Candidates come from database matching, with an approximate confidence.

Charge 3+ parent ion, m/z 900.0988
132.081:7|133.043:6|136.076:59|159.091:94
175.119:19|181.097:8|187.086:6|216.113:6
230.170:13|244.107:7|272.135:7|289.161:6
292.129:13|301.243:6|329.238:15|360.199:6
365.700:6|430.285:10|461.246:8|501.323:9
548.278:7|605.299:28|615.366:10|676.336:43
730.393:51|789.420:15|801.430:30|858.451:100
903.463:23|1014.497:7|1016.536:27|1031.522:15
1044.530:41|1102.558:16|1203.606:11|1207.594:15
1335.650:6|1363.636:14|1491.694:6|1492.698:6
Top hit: [+229.1629]-VTANDAGWYQC[+57.0215]TAQNIAGSTANR
Probability correct: 99%
Mods: a TMT 6/10/11-plex tag on the N-terminus and carbamidomethylation on C11
Formula: C110[13C]4H177N34[15N]O39S
Error: -0.8 ppm
Share of listed intensity explained: 97%
Bonds covered: 22 of 22
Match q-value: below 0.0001
From protein: Titin (sls, Q9I7U4)
Position in protein: 533-555
Organism: Drosophila melanogaster
Neutral mass: 2697.275 Da
Ion assignments: {"imm. C(cam)": 133.043, "imm. Y": 136.076, "imm. W": 159.091, "y1": 175.119, "internal GW-CO": 216.113, "intact tag": 230.170, "internal GW": 244.107, "y2-NH3": 272.135, "y2": 289.161, "internal YQ": 292.129, "a1": 301.243, "b1": 329.238, "y3": 360.199, "b2": 430.285, "y4": 461.246, "b3": 501.323, "y5": 548.278, "y6": 605.299, "b4": 615.366, "y7": 676.336, "b5": 730.393, "y8": 789.420, "b6": 801.430, "b7": 858.451, "y9": 903.463, "y10-NH3": 1014.497, "a8": 1016.536, "y10": 1031.522, "b8": 1044.530, "y11": 1102.558, "y12": 1203.606, "b9": 1207.594, "b10": 1335.650, "y13": 1363.636, "y14": 1491.694, "y14 iso1": 1492.698}

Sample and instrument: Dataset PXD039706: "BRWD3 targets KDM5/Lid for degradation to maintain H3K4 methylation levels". The sample comes from Drosophila melanogaster. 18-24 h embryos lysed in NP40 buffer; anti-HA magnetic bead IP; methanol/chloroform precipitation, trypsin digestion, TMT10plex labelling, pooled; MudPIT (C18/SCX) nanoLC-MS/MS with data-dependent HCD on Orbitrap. Experimental condition: material: embryos; time: 18-24 h after egg laying; extract: anti-HA immunoprecipitation; mixed conditions: BRWD3-HA IP and Oregon-R control IP, 3 replicates each. The sample was digested using trypsin. For these measurements the instrument was Orbitrap Fusion and fragmentation was done by HCD.